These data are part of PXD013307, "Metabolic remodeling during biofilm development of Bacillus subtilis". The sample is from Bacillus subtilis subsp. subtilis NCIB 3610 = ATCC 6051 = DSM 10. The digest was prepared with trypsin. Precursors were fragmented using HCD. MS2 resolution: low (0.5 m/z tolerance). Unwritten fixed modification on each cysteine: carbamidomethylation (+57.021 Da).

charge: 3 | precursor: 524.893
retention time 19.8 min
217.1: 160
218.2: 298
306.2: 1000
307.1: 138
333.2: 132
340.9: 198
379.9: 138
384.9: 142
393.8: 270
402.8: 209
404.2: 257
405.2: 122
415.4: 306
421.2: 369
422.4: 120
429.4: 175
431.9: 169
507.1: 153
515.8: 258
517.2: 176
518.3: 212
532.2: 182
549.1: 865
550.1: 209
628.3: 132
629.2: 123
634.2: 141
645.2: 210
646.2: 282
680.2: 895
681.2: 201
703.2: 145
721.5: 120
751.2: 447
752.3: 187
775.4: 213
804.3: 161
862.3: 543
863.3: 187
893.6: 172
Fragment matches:
ion	m/z
y2	306.2
y3	421.2
y4	549.1
y5	680.2
y5²⁺	340.9
y6	751.2
y4-NH3	532.2
b7-H2O	703.2
b8-H2O	804.3
b8-H2O²⁺	402.8
y3-NH3 or a4	404.2
b6 or b12²⁺	634.2
y4 isotope	550.1
y5 isotope	681.2
y6 isotope	752.3
Ranking:
- SDKTDSSTAMQDMR, 0.99
Mods: none
Calculated mass: 1571.6556 Da
Matched intensity: 52%
Cleavages seen: 5 of 13
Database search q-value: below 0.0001
Protein's organism: Bacillus subtilis